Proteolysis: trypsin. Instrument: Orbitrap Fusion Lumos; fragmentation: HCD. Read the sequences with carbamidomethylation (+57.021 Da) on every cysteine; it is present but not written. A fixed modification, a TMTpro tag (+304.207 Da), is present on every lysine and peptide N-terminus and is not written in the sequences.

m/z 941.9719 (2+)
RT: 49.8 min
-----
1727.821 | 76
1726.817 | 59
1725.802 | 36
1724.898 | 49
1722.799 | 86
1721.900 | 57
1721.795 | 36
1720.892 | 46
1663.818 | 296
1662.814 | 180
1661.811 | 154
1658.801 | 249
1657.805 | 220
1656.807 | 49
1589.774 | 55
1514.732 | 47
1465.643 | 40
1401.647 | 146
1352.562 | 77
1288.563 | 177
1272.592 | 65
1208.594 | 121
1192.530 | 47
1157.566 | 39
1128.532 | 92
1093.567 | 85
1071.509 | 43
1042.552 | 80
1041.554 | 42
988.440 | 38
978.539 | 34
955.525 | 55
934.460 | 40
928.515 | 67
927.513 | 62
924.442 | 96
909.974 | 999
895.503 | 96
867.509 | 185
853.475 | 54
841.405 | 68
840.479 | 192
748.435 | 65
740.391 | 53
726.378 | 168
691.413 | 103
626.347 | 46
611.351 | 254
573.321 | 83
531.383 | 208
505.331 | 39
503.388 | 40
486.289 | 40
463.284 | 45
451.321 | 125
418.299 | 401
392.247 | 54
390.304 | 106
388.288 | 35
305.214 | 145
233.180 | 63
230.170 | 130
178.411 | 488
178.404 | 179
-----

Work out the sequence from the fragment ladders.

Precursor record: m/z 941.9719 | charge 2+ | neutral mass 1881.929 Da.

From a start of water plus a proton (19.018), the y ions read from the C-terminal end:
y1 451.321: +432.303 = K(+304.21)
y2 611.351: +160.030 = C(+57.02)
y3 726.378: +115.027 = D
y4 841.405: +115.027 = D
y5 988.440: +147.035 = M(+15.99)
y7 1192.530: +204.090 = perhaps F + G (order unknown)
y8 1352.562: +160.032 = C(+57.02)
y9 1465.643: +113.081 = L/I
Subtract the last y ion from the whole peptide (MH+): 417.29 = L/I with the terminal +304.21

Here is the b series, read from the N-terminus and starting from a proton (1.007):
b1 418.299: +417.292 = L/I with the terminal +304.21
b2 531.383: +113.084 = L/I
b3 691.413: +160.030 = C(+57.02)
b4 748.435: +57.022 = G
b5 895.503: +147.068 = F
b7 1157.566: +262.063 = perhaps D + M(+15.99), or M + M (order unknown)
b8 1272.592: +115.026 = D
Spacing between the final b ion and MH+ minus water: 592.33 = perhaps C(+57.02) + K(+304.21) (order unknown)

The peptide LICGFM(+15.99)DDCK is the match, with a theoretical mass of 1881.928 Da. The ladders do not distinguish L from I.

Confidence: 0.99
Fragment ions: 451.321 [y1 +K], 611.351 [y2 +C], 726.378 [y3 +D], 841.405 [y4 +D], 988.440 [y5 +M(+15.99)], 1192.530 [y7 +GF], 1352.562 [y8 +C], 1465.643 [y9 +I], 418.299 [b1 +L], 531.383 [b2 +I], 691.413 [b3 +C], 748.435 [b4 +G], 895.503 [b5 +F], 1157.566 [b7 +M(+15.99)D], 1272.592 [b8 +D], 924.442 [y5-CH4SO], 1071.509 [y6-CH4SO], 1128.532 [y7-CH4SO], 1288.563 [y8-CH4SO], 1401.647 [y9-CH4SO], 978.539 [b6-CH4SO], 1093.567 [b7-CH4SO], 1208.594 [b8-CH4SO], 390.304 [a1], 503.388 [a2], 867.509 [a5], 909.974 [p-CH4SO 2+], 305.214 [whole tag]